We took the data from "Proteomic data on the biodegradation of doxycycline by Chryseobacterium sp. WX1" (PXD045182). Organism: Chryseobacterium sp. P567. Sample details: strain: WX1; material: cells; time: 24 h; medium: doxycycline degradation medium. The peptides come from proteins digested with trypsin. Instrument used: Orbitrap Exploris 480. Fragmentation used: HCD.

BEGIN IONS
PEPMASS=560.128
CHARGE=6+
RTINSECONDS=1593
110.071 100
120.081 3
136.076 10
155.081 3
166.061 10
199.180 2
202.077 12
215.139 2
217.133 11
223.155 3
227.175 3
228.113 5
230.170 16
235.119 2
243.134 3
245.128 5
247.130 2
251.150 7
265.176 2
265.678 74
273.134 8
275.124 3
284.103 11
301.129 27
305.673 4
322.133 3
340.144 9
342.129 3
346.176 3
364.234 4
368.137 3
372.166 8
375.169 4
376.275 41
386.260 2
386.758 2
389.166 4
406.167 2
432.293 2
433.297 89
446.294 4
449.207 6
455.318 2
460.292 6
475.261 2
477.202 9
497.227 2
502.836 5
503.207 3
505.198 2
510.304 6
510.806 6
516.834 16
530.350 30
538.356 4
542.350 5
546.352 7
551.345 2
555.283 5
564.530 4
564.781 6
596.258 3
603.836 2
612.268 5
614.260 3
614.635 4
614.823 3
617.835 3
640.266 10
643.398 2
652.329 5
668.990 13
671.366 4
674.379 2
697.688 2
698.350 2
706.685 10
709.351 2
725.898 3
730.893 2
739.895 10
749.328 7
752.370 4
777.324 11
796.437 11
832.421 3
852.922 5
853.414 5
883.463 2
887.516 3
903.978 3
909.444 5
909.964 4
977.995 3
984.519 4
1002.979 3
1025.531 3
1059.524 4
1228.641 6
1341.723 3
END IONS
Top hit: YHAMHHPFTSPK[TMT6plex]PEDIHLLETDPGK[TMT6plex] (confidence 0.65); or YHAMHHPFTSPK[TMT6plex]PEDIHLIETDPGK[TMT6plex] (confidence 0.30)
Matched peaks (first sequence): {"110.071": "immonium H", "120.081": "immonium F", "136.076": "immonium Y", "155.081": "internal PG", "199.180": "internal LL-CO", "215.139": "internal LE-CO", "217.133": "internal PF-CO", "223.155": "internal IH-CO", "227.175": "internal LL", "230.170": "tag ion", "235.119": "internal HP", "243.134": "internal LE", "245.128": "internal PF", "247.130": "internal HH-CO", "251.150": "internal IH", "265.678": "y3^2+", "273.134": "a2", "275.124": "internal HH", "301.129": "b2", "340.144": "internal HAM", "342.129": "internal PED", "346.176": "internal PFT", "364.234": "internal IHL", "372.166": "b3", "376.275": "y1", "389.166": "b6^2+", "406.167": "internal MHH", "433.297": "y2", "455.318": "internal PK[TMT6plex]", "477.202": "internal HAMH", "503.207": "b4", "530.350": "y3", "542.350": "internal SPK[TMT6plex]", "555.283": "b12^3+", "596.258": "b10-H2O^2+", "612.268": "a5", "640.266": "b5", "643.398": "internal TSPK[TMT6plex]", "668.990": "b15^3+", "706.685": "b16^3+", "749.328": "a6", "752.370": "b17^3+", "777.324": "b6", "796.437": "internal PK[TMT6plex]PED", "832.421": "b12^2+", "887.516": "internal PFTSPK[TMT6plex]", "1002.979": "b15^2+", "1059.524": "b16^2+"}